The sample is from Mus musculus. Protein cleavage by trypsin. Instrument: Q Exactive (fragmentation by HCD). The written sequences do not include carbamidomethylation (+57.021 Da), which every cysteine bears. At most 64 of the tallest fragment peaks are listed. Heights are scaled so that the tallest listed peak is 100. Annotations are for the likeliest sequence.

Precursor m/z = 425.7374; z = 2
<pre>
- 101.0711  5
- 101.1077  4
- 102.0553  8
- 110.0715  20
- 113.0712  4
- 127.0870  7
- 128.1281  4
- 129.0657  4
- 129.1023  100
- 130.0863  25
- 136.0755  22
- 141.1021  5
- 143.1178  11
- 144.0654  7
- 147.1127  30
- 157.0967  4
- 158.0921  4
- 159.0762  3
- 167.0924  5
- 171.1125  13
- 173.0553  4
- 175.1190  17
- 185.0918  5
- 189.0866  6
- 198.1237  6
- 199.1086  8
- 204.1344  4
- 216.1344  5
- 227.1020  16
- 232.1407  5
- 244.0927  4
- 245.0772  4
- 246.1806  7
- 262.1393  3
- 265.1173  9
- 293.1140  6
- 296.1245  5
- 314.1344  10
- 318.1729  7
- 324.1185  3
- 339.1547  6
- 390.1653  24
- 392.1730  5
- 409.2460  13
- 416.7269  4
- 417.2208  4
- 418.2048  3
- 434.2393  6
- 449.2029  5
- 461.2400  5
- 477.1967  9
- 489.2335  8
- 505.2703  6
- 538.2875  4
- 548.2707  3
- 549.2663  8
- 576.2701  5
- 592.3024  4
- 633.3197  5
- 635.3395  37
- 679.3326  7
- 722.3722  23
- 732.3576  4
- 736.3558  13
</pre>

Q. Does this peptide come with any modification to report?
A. No, none.

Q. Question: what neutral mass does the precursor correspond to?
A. With 1.00728 as the proton mass, (m/z − 1.00728) × 2 = 849.460 Da.

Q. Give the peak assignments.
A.
147.11	y1
246.18	y2
409.25	y3
538.29	y4
635.34	y5
318.17	y5(2+)
722.37	y6
216.13	b2
129.10	y1-H2O
130.09	y1-NH3
198.12	b2-H2O
199.11	b2-NH3
101.11	a1
416.73	prec-H2O(2+)
417.22	prec-NH3(2+)
296.12	internal-SPE-H2O
314.13	internal-SPE
390.17	internal-PEY
477.20	internal-SPEY
489.23	internal-PEYV
102.06	imm. E
136.08	imm. Y

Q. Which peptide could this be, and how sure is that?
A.
  KSPEYVK (prob. 99%)

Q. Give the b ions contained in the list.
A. b2.

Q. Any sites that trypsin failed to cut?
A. Yes, 1; the enzyme did not cut after K1.

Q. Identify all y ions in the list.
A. y1, y2, y3, y4, y5 and y6.